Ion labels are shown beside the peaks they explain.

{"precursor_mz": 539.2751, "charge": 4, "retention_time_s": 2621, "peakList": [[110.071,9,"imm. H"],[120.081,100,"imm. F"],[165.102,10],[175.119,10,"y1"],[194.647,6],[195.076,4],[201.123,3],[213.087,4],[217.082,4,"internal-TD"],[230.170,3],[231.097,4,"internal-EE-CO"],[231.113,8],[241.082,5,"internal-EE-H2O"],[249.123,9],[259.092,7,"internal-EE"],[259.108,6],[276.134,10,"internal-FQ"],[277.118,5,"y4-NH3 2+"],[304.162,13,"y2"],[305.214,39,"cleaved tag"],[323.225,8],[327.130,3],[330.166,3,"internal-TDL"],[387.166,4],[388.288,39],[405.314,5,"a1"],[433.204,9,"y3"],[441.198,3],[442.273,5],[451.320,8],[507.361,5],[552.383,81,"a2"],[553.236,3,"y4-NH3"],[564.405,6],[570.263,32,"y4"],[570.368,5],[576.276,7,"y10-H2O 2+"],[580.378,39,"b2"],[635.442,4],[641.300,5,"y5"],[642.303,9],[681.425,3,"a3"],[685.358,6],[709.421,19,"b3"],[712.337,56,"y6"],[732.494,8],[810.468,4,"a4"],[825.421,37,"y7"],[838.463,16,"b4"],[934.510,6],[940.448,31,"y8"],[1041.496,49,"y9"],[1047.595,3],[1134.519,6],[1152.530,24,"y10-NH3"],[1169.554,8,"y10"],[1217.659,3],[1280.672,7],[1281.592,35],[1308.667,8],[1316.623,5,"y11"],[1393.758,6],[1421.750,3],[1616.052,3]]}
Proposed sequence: K[+304.2071]FEEFQTDLAAHEER
P(correct): 0.98
Mods: a TMTpro tag on K1
Formula: C89[13C]7H145N23[15N]2O31
Monoisotopic mass: 2153.0714 Da
Precursor mass error: -0.0 ppm
Bond coverage: 13 of 14
Stretches of unproven order: K1-F2

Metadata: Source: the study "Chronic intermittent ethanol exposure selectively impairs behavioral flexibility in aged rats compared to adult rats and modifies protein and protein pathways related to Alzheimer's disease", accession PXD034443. The sample comes from Rattus norvegicus. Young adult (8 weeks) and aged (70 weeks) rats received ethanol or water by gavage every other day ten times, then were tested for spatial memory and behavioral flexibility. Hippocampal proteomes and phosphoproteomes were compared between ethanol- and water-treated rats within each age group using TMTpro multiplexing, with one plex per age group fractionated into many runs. Sample details: material: hippocampus; time: young adult (8 weeks old at start); tmt mix: ethanol gavage and water gavage rats; fraction: 13. Digestion protease: trypsin. The peptides were measured on Q Exactive HF.